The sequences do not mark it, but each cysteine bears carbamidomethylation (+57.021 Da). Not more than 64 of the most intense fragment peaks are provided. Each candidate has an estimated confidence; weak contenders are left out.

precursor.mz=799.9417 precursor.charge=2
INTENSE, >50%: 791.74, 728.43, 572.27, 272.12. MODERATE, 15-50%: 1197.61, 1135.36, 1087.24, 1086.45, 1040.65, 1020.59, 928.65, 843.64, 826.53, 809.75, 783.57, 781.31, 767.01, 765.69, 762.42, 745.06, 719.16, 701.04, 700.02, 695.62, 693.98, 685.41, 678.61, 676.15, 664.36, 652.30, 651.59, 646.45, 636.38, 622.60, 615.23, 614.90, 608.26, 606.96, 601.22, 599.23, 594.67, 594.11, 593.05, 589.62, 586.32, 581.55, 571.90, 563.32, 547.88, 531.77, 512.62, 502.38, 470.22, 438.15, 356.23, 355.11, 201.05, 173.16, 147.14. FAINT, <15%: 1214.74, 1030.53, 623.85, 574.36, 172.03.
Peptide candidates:
* SIALQADVTKPEQAK: confident
Mods: none; Elemental formula: C69H119N19O24; Calculated monoisotopic mass: 1597.8675 Da; Error: +0.8 ppm; Intensity explained: 24%; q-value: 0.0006; Protein: Dihydropteridine reductase (Tery_0696, Q118E3); Protein positions: 54-68; Protein's organism: Trichodesmium erythraeum; Precursor neutral mass: 1597.869 Da; Stretches of unproven order: S1-I2, L4-Q5, A6-K10, P11-A14
Annotation: y1 = 147.14, a2 = 173.16, b2 = 201.05, b3 = 272.12, y5 = 572.27, y12++ = 664.36, y13++ = 700.02, b8-NH3 = 781.31, precursor-NH3++ = 791.74, y10 = 1086.45

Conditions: Organism: Trichodesmium erythraeum IMS101. The sample: strain: IMS101. Proteins were subjected to digestion with trypsin. What were the spectra measured on? Orbitrap Fusion. Expect fragment mass errors of up to 0.5 m/z.